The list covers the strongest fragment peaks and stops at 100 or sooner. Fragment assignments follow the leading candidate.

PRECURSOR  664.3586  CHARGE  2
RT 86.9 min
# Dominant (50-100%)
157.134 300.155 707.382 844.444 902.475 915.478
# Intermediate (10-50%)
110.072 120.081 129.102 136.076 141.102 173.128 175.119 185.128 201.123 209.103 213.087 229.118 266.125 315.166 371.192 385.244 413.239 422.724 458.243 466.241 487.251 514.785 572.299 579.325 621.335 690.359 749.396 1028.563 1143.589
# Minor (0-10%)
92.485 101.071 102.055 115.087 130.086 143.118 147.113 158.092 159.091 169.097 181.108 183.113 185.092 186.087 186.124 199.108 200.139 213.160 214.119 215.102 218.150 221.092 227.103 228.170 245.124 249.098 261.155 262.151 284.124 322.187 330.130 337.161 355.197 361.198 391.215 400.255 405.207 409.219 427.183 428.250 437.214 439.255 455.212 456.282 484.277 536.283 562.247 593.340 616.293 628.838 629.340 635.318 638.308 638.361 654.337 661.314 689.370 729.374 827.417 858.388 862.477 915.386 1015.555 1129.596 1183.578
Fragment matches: 175.119 y1 +R; 262.151 y2 +S; 409.219 y3 +F; 466.241 y4 +G; 579.325 y5 +L; 707.382 y6 +Q; 844.444 y7 +H; 422.724 y7^2; 915.478 y8 +A; 458.243 y8^2; 1028.563 y9 +I; 514.785 y9^2; 1143.589 y10 +D; 572.299 y10^2; 628.838 y11^2 +L; 185.128 b2 +AL; 300.155 b3 +D; 413.239 b4 +I; 484.277 b5 +A; 621.335 b6 +H; 749.396 b7 +Q; 862.477 b8 +L; 158.092 y1-17; 245.124 y2-17; 689.370 y6-18; 690.359 y6-17; 827.417 y7-17; 902.475 b9-17; 157.134 a2; 385.244 a4; 456.282 a5; 593.340 a6; 181.108 int AH-28; 201.123 int LD-28; 209.103 int AH; 229.118 int LD; 266.125 int HQ; 322.187 int IAH; 337.161 int AHQ; 437.214 int DIAH; 101.071 immonium Q; 110.072 immonium H; 120.081 immonium F
Shortlist:
#1 ALDIAHQLGFSR [0.99]
Modifications: none | Monoisotopic mass: 1326.7044 Da | Explained intensity: 72% | Stretches of unproven order: none

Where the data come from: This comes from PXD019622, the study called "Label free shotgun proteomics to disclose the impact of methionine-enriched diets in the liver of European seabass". Material from Dicentrarchus labrax was analysed. Sample conditions: material: liver; time: 85 days of feeding. Proteins were proteolysed with trypsin. Spectra from Q Exactive.